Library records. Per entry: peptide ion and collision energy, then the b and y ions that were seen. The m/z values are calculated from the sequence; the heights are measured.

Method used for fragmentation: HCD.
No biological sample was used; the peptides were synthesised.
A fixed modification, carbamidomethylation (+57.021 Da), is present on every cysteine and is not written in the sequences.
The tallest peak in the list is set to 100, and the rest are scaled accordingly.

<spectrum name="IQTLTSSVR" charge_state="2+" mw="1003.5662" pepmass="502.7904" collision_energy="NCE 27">
<m_z>175.119 242.150 274.187 275.153 331.695 343.198 361.219 446.248 448.251 456.282 549.299 557.329 662.383 763.431 891.489</m_z>
<rel_int>2 35 1 1 1 7 2 4 8 1 21 1 16 100 6</rel_int>
<ion>"y1+" "b2+" "y2+" "y5++" "y6++" "b3+" "y3+" "y8++" "y4+" "b4+" "y5+" "b5+" "y6+" "y7+" "y8+"</ion>
</spectrum>

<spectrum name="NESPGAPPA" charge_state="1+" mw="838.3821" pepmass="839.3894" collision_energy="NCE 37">
<m_z>187.108 244.093 284.160 331.125 355.198 428.178 485.199 509.272 556.236</m_z>
<rel_int>45 10 100 4 1 1 1 4 1</rel_int>
<ion>"y2+" "b2+" "y3+" "b3+" "y4+" "b4+" "b5+" "y6+" "b6+"</ion>
</spectrum>

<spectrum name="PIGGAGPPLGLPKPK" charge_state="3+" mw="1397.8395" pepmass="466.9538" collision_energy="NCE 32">
<m_z>147.113 211.144 235.160 244.166 268.166 325.187 372.261 396.224 453.246 469.313 473.808 502.319 550.298 582.397 594.859 639.419 651.401 752.503 817.457 849.556 946.608 1003.630</m_z>
<rel_int>6 10 3 36 8 2 3 3 100 44 15 4 19 5 6 43 2 15 11 39 3 2</rel_int>
<ion>"y1+" "b2+" "y4++" "y2+" "b3+" "b4+" "y3+" "b5+" "b6+" "y4+" "y9++" "y10++" "b7+" "y5+" "y13++" "y6+" "y14++" "y7+" "b10+" "y8+" "y9+" "y10+"</ion>
</spectrum>

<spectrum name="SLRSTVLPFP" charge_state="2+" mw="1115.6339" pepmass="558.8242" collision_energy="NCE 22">
<m_z>116.071 201.123 263.139 360.192 379.232 427.758 473.276 501.293 644.373 673.392 757.457 1001.578</m_z>
<rel_int>63 1 4 47 5 61 6 17 11 1 100 85</rel_int>
<ion>"y1+" "b2+" "y2+" "y3+" "b7++" "b8++" "y4+" "b9++" "b6+" "y6+" "b7+" "b9+"</ion>
</spectrum>

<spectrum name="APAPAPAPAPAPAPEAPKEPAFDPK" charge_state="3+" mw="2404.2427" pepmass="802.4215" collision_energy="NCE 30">
<m_z>147.113 169.097 240.134 244.166 337.187 359.193 408.224 505.277 514.774 550.293 576.314 663.340 673.367 674.351 698.859 744.404 747.385 782.904 831.430 841.457 866.457 866.949 912.494 915.475 950.994 999.520 1028.541 1035.039 1080.584 1081.549 1099.578 1119.084 1228.621 1306.679 1325.674 1377.716 1396.711 1493.763 1661.853</m_z>
<rel_int>8 43 29 100 54 3 29 19 5 4 17 19 10 15 2 15 12 2 21 4 4 6 18 24 3 16 13 2 10 15 3 2 1 2 8 4 2 6 2</rel_int>
<ion>"y1+" "b2+" "b3+" "y2+" "b4+" "y3+" "b5+" "b6+" "y9++" "y10++" "b7+" "y12++" "b8+" "y6+" "y13++" "b9+" "y14++" "y15++" "y16++" "b10+" "b19++" "y17++" "b11+" "y18++" "y19++" "y20++" "y9+" "y21++" "b13+" "b23++" "y10+" "y23++" "y11+" "b15+" "y12+" "b16+" "y13+" "y14+" "y16+"</ion>
</spectrum>

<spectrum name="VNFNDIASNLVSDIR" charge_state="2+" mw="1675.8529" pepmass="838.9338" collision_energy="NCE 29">
<m_z>175.119 214.119 288.203 361.187 403.230 475.230 490.262 589.330 590.257 702.414 732.378 774.378 789.400 816.457 861.410 903.489 974.527 1087.611 1187.605 1202.638 1316.680 1463.749</m_z>
<rel_int>7 30 12 10 7 4 39 21 14 11 6 5 2 16 1 51 100 24 2 19 19 8</rel_int>
<ion>"y1+" "b2+" "y2+" "b3+" "y3+" "b4+" "y4+" "y5+" "b5+" "y6+" "y13++" "b7+" "y14++" "y7+" "b8+" "y8+" "y9+" "y10+" "b11+" "y11+" "y12+" "y13+"</ion>
</spectrum>

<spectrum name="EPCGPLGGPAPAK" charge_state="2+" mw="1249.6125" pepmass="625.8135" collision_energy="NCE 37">
<m_z>147.113 218.150 227.103 315.203 386.240 387.133 404.240 483.293 540.314 561.292 597.336 710.420 711.313 768.334 807.472 864.494 936.424 1024.524</m_z>
<rel_int>26 17 2 100 5 2 8 16 17 2 53 13 1 4 23 26 2 8</rel_int>
<ion>"y1+" "y2+" "b2+" "y3+" "y4+" "b3+" "y9++" "y5+" "y6+" "y12++" "y7+" "y8+" "b7+" "b8+" "y9+" "y10+" "b10+" "y11+"</ion>
</spectrum>

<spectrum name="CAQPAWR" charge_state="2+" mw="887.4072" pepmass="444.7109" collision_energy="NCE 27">
<m_z>175.119 232.075 265.148 360.134 361.198 432.235 529.288 657.347 728.384</m_z>
<rel_int>8 24 3 20 5 5 100 35 9</rel_int>
<ion>"y1+" "b2+" "y4++" "b3+" "y2+" "y3+" "y4+" "y5+" "y6+"</ion>
</spectrum>

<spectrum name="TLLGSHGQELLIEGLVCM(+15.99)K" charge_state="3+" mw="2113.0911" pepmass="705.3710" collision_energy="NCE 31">
<m_z>147.113 215.139 277.127 294.148 328.223 333.669 362.180 385.245 397.711 426.701 454.179 462.233 483.243 518.775 553.247 575.317 609.336 631.859 666.331 696.380 723.353 724.878 724.891 781.433 794.416 821.918 852.395 893.945 923.458 950.487 965.479 1036.542 1078.563 1149.626 1262.710 1448.774</m_z>
<rel_int>5 39 1 15 5 1 1 3 1 1 55 27 8 48 44 24 5 4 17 3 100 3 3 1 15 1 82 4 64 13 40 92 12 86 8 3</rel_int>
<ion>"y1+" "b2+" "y4++" "y2+" "b3+" "y5++" "y6++" "b4+" "b8++" "y7++" "y3+" "b9++" "y8++" "b10++" "y4+" "b11++" "b6+" "b12++" "y5+" "b13++" "y6+" "y12++" "b14++" "b15++" "b8+" "y14++" "y7+" "y16++" "b9+" "y17++" "y8+" "b10+" "y9+" "b11+" "b12+" "b14+"</ion>
</spectrum>

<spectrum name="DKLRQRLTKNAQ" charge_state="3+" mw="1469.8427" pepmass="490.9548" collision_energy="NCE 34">
<m_z>147.076 218.114 244.129 257.161 399.241 455.783 460.251 479.775 506.307 570.354 614.368 627.375 641.373 662.894 674.383</m_z>
<rel_int>94 18 11 2 17 3 2 3 19 63 6 92 5 100 14</rel_int>
<ion>"y1+" "y2+" "b2+" "b4++" "b6++" "b7++" "y4+" "y8++" "b8++" "b9++" "y10++" "b10++" "b5+" "b11++" "y6+"</ion>
</spectrum>

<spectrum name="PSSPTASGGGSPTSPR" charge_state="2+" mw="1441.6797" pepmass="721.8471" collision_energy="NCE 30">
<m_z>175.119 185.092 272.124 272.172 359.204 369.177 470.225 487.239 537.762 541.262 557.304 586.289 628.294 629.805 644.336 673.321 685.315 701.358 758.379 815.401 902.433 973.470 1074.517 1084.491 1171.570 1258.602 1345.634</m_z>
<rel_int>6 21 32 12 5 5 5 4 3 11 22 100 5 47 7 4 4 13 20 61 83 39 17 3 62 16 14</rel_int>
<ion>"y1+" "b2+" "b3+" "y2+" "y3+" "b4+" "b5+" "y11++" "y12++" "b6+" "y5+" "y13++" "b7+" "y14++" "y6+" "y15++" "b8+" "y7+" "y8+" "y9+" "y10+" "y11+" "y12+" "b13+" "y13+" "y14+" "y15+"</ion>
</spectrum>